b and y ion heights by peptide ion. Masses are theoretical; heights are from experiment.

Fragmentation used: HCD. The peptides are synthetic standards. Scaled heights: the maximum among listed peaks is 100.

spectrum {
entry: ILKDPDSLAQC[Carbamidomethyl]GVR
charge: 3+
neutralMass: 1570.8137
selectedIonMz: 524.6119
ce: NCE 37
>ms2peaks
mz:175.119 ab:31 [y1]
mz:227.175 ab:12 [b2]
mz:246.123 ab:3 [y4++]
mz:274.187 ab:5 [y2]
mz:310.153 ab:3 [y5++]
mz:331.209 ab:39 [y3]
mz:341.692 ab:2 [b6++]
mz:345.671 ab:2 [y6++]
mz:355.270 ab:3 [b3]
mz:385.208 ab:12 [b7++]
mz:441.750 ab:1 [b8++]
mz:470.297 ab:21 [b4]
mz:491.239 ab:80 [y4]
mz:551.769 ab:4 [y10++]
mz:619.298 ab:80 [y5]
mz:682.377 ab:4 [b6]
mz:690.335 ab:100 [y6]
mz:769.409 ab:24 [b7]
mz:803.419 ab:8 [y7]
mz:882.493 ab:5 [b8]
mz:890.451 ab:10 [y8]
mz:953.530 ab:1 [b9]
mz:1005.478 ab:3 [y9]
mz:1102.531 ab:14 [y10]
mz:1217.558 ab:4 [y11]
}

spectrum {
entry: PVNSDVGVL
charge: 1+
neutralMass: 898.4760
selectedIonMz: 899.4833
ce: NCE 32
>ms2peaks
mz:197.128 ab:25 [b2]
mz:311.171 ab:36 [b3]
mz:398.203 ab:16 [b4]
mz:513.230 ab:100 [b5]
mz:612.299 ab:17 [b6]
mz:669.320 ab:20 [b7]
mz:768.389 ab:8 [b8]
}

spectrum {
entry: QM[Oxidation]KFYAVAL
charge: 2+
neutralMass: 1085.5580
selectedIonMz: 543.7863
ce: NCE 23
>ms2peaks
mz:132.102 ab:31 [y1]
mz:203.139 ab:100 [y2]
mz:276.101 ab:5 [b2]
mz:302.207 ab:8 [y3]
mz:373.245 ab:3 [y4]
mz:393.186 ab:10 [b6++]
mz:442.720 ab:42 [b7++]
mz:478.239 ab:55 [b8++]
mz:536.308 ab:2 [y5]
mz:551.265 ab:2 [b4]
mz:714.328 ab:5 [b5]
mz:785.365 ab:17 [b6]
mz:811.471 ab:7 [y7]
mz:884.433 ab:43 [b7]
mz:955.471 ab:11 [b8]
mz:958.507 ab:2 [y8]
}

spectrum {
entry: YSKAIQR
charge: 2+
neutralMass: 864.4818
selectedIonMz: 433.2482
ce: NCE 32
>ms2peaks
mz:175.119 ab:19 [y1]
mz:251.103 ab:7 [b2]
mz:303.178 ab:9 [y2]
mz:308.200 ab:19 [y5++]
mz:351.716 ab:24 [y6++]
mz:379.198 ab:1 [b3]
mz:416.262 ab:26 [y3]
mz:450.235 ab:5 [b4]
mz:487.299 ab:100 [y4]
mz:563.319 ab:1 [b5]
mz:615.394 ab:39 [y5]
mz:702.426 ab:49 [y6]
}

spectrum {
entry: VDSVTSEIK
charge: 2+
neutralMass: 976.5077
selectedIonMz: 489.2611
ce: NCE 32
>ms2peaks
mz:147.113 ab:49 [y1]
mz:215.103 ab:66 [b2]
mz:260.197 ab:48 [y2]
mz:302.135 ab:19 [b3]
mz:389.239 ab:11 [y3]
mz:476.271 ab:29 [y4]
mz:577.319 ab:84 [y5]
mz:676.388 ab:22 [y6]
mz:763.420 ab:100 [y7]
mz:878.447 ab:93 [y8]
}

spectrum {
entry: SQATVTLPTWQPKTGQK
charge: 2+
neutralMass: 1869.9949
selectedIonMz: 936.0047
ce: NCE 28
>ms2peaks
mz:216.098 ab:12 [b2]
mz:287.135 ab:8 [b3]
mz:332.193 ab:2 [y3]
mz:388.183 ab:6 [b4]
mz:433.241 ab:2 [y4]
mz:487.251 ab:3 [b5]
mz:585.817 ab:2 [y10++]
mz:588.299 ab:7 [b6]
mz:642.359 ab:1 [y11++]
mz:658.388 ab:26 [y6]
mz:692.883 ab:2 [y12++]
mz:701.383 ab:7 [b7]
mz:742.417 ab:2 [y13++]
mz:786.447 ab:4 [y7]
mz:792.941 ab:5 [y14++]
mz:828.459 ab:4 [y15++]
mz:972.526 ab:4 [y8]
mz:1073.574 ab:3 [y9]
mz:1170.627 ab:100 [y10]
mz:1283.711 ab:13 [y11]
mz:1384.758 ab:26 [y12]
mz:1483.827 ab:6 [y13]
mz:1655.911 ab:3 [y15]
}

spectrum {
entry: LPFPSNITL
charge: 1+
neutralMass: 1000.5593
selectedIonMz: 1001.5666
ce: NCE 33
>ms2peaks
mz:211.144 ab:41 [b2]
mz:233.150 ab:9 [y2]
mz:346.234 ab:2 [y3]
mz:358.213 ab:28 [b3]
mz:455.265 ab:14 [b4]
mz:460.277 ab:2 [y4]
mz:542.297 ab:12 [b5]
mz:547.309 ab:2 [y5]
mz:644.361 ab:100 [y6]
mz:656.340 ab:70 [b6]
mz:769.424 ab:31 [b7]
mz:791.430 ab:18 [y7]
mz:870.472 ab:9 [b8]
mz:888.483 ab:21 [y8]
}

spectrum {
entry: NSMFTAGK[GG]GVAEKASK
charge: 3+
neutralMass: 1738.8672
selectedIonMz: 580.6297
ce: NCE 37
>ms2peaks
mz:147.113 ab:62 [y1]
mz:202.082 ab:58 [b2]
mz:234.145 ab:43 [y2]
mz:305.182 ab:33 [y3]
mz:333.123 ab:21 [b3]
mz:433.277 ab:28 [y4]
mz:516.296 ab:29 [y9++]
mz:544.807 ab:35 [y10++]
mz:562.320 ab:19 [y5]
mz:580.325 ab:48 [y11++]
mz:630.849 ab:29 [y12++]
mz:633.357 ab:69 [y6]
mz:704.383 ab:15 [y13++]
mz:709.297 ab:14 [b7]
mz:732.425 ab:22 [y7]
mz:769.903 ab:9 [y14++]
mz:789.446 ab:100 [y8]
mz:1031.584 ab:15 [y9]
mz:1088.606 ab:22 [y10]
mz:1159.643 ab:26 [y11]
}

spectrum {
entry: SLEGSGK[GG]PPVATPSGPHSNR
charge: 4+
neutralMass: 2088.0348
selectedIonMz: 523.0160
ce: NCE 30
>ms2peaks
mz:175.119 ab:2 [y1]
mz:201.123 ab:21 [b2]
mz:305.656 ab:1 [y5++]
mz:334.167 ab:3 [y6++]
mz:376.194 ab:3 [y3]
mz:377.683 ab:2 [y7++]
mz:387.193 ab:6 [b7++]
mz:407.211 ab:9 [y12+++]
mz:426.210 ab:37 [y8++]
mz:439.562 ab:42 [y13+++]
mz:476.733 ab:9 [y9++]
mz:484.246 ab:1 [b9++]
mz:512.252 ab:10 [y10++]
mz:513.253 ab:3 [y4]
mz:520.274 ab:2 [y14+++]
mz:561.786 ab:4 [y11++]
mz:587.299 ab:2 [y17+++]
mz:610.306 ab:29 [y5]
mz:630.314 ab:2 [y18+++]
mz:658.839 ab:100 [y13++]
mz:667.327 ab:3 [y6]
mz:754.359 ab:5 [y7]
mz:773.379 ab:8 [b7]
mz:808.419 ab:2 [y15++]
mz:851.412 ab:26 [y8]
mz:952.460 ab:5 [y9]
mz:1023.497 ab:7 [y10]
mz:1122.565 ab:1 [y11]
}

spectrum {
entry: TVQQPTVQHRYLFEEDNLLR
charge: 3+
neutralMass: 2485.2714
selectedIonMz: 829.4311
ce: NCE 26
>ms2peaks
mz:175.119 ab:2 [y1]
mz:201.123 ab:11 [b2]
mz:329.182 ab:12 [b3]
mz:457.241 ab:8 [b4]
mz:515.330 ab:5 [y4]
mz:588.318 ab:1 [b10++]
mz:630.357 ab:1 [y5]
mz:669.849 ab:2 [b11++]
mz:726.391 ab:4 [b12++]
mz:734.383 ab:2 [y11++]
mz:759.400 ab:1 [y6]
mz:802.913 ab:4 [y12++]
mz:866.942 ab:6 [y13++]
mz:888.442 ab:1 [y7]
mz:916.476 ab:2 [y14++]
mz:967.000 ab:3 [y15++]
mz:986.482 ab:2 [b16++]
mz:1015.526 ab:100 [y16++]
mz:1035.510 ab:3 [y8]
mz:1079.556 ab:22 [y17++]
mz:1143.585 ab:23 [y18++]
}

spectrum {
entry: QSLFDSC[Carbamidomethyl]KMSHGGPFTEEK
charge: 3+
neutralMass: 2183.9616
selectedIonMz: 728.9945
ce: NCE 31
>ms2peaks
mz:147.113 ab:55 [y1]
mz:216.098 ab:36 [b2]
mz:276.155 ab:38 [y2]
mz:329.182 ab:24 [b3]
mz:405.198 ab:7 [y3]
mz:506.246 ab:10 [y4]
mz:674.322 ab:21 [y12++]
mz:750.367 ab:17 [y6]
mz:754.337 ab:10 [y13++]
mz:797.853 ab:57 [y14++]
mz:807.388 ab:10 [y7]
mz:855.367 ab:100 [y15++]
mz:864.410 ab:62 [y8]
mz:928.901 ab:64 [y16++]
mz:985.443 ab:45 [y17++]
mz:1001.469 ab:19 [y9]
mz:1028.959 ab:19 [y18++]
mz:1088.501 ab:19 [y10]
mz:1219.541 ab:10 [y11]
}

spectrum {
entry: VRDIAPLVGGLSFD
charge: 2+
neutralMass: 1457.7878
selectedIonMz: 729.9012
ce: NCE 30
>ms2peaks
mz:134.045 ab:8 [y1]
mz:281.113 ab:63 [y2]
mz:368.145 ab:22 [y3]
mz:371.204 ab:4 [b3]
mz:432.769 ab:18 [b8++]
mz:461.279 ab:20 [b9++]
mz:484.288 ab:16 [b4]
mz:489.790 ab:27 [b10++]
mz:538.251 ab:5 [y5]
mz:546.332 ab:7 [b11++]
mz:555.325 ab:77 [b5]
mz:589.848 ab:14 [b12++]
mz:595.272 ab:13 [y6]
mz:694.341 ab:6 [y7]
mz:765.462 ab:50 [b7]
mz:864.530 ab:100 [b8]
mz:904.477 ab:17 [y9]
mz:921.552 ab:27 [b9]
mz:978.573 ab:69 [b10]
mz:1091.657 ab:39 [b11]
mz:1178.689 ab:42 [b12]
}